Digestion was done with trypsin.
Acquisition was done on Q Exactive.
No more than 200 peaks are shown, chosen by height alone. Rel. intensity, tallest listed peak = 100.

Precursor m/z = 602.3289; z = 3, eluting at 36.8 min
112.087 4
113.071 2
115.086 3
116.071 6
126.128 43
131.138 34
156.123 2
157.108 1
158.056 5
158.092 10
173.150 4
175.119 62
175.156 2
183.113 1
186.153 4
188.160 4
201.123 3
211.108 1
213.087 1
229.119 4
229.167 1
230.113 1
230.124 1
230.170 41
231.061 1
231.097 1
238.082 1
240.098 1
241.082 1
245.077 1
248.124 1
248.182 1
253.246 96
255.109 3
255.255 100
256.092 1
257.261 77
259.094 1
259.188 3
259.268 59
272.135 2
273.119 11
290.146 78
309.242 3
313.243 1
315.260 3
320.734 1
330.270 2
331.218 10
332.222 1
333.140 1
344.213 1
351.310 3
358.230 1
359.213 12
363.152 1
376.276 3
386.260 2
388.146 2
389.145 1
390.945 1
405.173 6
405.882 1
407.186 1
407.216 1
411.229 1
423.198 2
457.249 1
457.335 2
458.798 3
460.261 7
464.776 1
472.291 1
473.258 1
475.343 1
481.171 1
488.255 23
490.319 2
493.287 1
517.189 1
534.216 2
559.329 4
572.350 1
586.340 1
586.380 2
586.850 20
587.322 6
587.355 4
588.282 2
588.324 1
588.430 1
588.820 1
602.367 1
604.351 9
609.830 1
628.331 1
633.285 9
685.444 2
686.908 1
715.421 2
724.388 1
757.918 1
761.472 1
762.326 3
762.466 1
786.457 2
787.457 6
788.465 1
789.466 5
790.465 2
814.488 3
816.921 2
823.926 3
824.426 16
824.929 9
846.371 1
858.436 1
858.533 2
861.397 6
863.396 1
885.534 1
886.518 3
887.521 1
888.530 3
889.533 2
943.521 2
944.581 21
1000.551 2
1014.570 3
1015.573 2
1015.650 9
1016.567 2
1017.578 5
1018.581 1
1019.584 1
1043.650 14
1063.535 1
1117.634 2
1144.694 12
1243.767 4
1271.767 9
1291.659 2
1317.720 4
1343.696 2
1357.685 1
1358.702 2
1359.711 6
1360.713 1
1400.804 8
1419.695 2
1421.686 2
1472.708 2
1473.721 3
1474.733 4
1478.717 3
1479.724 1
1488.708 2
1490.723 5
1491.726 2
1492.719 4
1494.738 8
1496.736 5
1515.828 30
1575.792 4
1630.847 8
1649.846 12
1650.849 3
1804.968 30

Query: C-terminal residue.
Arginine [R].

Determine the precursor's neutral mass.
1803.965 Da [(m/z − 1.00728) × 3].

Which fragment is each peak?
175.12: y_1 +R, 290.15: y_2 +D, 405.17: y_3 +D, 534.22: y_4 +E, 633.29: y_5 +V, 762.33: y_6 +E, 861.40: y_7 +V, 609.83: y_8(2+) +K[TMT6plex], 1317.72: y_9 +V, 359.21: b_1 +[TMT6plex]-E, 488.26: b_2 +E, 587.32: b_3 +V, 944.58: b_4 +K[TMT6plex], 1043.65: b_5 +V, 586.85: b_6(2+) +E, 1271.77: b_7 +V, 1400.80: b_8 +E, 1515.83: b_9 +D, 1630.85: b_10 +D, 157.11: y_1-H2O, 158.09: y_1-NH3, 272.14: y_2-H2O, 273.12: y_2-NH3, 388.15: y_3-NH3, 517.19: y_4-NH3, 331.22: a_1, 460.26: a_2, 559.33: a_3, 1015.65: a_5, 1243.77: a_7, 1804.97: precursor, 586.38: int(EVK[TMT6plex]), 685.44: int(EVK[TMT6plex]V), 112.09: Imm-R-NH3, 230.17: tag ion, 126.13: reporter ion, 131.14: reporter ion, 332.22: a_1 M+1, 587.36: b_6(2+) M+1, 588.32: b_3 M+1

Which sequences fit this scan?
[TMT6plex]-EEVK[TMT6plex]VEVEDDR - confident, 99%

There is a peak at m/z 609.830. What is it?
m/z 609.830 is y_8(2+): the last 8 residues (KVEVEDDR), charge 2+.